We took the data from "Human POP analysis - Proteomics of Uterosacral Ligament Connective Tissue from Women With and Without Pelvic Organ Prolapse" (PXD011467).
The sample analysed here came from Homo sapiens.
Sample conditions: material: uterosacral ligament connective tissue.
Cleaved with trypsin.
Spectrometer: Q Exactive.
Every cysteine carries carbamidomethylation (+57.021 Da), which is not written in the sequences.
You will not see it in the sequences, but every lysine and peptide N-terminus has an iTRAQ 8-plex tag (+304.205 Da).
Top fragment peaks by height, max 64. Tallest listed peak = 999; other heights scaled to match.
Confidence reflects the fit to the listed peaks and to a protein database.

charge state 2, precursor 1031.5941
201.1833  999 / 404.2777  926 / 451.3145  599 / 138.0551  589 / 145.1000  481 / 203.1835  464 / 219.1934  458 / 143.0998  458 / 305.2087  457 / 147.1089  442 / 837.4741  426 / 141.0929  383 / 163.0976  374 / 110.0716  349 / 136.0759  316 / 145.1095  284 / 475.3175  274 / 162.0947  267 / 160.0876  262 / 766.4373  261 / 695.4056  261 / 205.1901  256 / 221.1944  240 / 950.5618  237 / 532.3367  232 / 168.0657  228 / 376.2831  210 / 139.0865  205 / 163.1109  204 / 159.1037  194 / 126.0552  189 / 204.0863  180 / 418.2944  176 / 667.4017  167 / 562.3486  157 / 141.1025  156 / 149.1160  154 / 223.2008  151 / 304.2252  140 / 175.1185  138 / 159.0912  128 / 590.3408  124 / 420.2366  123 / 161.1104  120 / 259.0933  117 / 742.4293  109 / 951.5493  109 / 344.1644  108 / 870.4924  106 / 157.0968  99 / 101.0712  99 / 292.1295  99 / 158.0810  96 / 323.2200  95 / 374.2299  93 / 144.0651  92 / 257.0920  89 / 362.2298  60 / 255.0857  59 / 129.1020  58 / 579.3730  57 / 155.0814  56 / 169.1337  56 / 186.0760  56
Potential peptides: {"VAGYAALLEQYQK": "confident"}
PTMs: only the fixed ones
Chemical formula: C81[13C]14H152N22[15N]2O26
Calculated mass: 2061.1720 Da
Cleavages seen: 11 of 12
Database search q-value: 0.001
Taxon: Homo sapiens
Measured neutral mass: 2061.174 Da
Fragment assignments: y1 451.3145 | y2 579.3730 | y3 742.4293 | y4 870.4924 | b1 404.2777 | b2 475.3175 | b3 532.3367 | b4 695.4056 | b5 766.4373 | b6 837.4741 | b7 950.5618 | y2-NH3 562.3486 | a1 376.2831 | a4 667.4017 | int AGY 292.1295 | immonium Q 101.0712 | immonium Y 136.0759 | whole tag 305.2087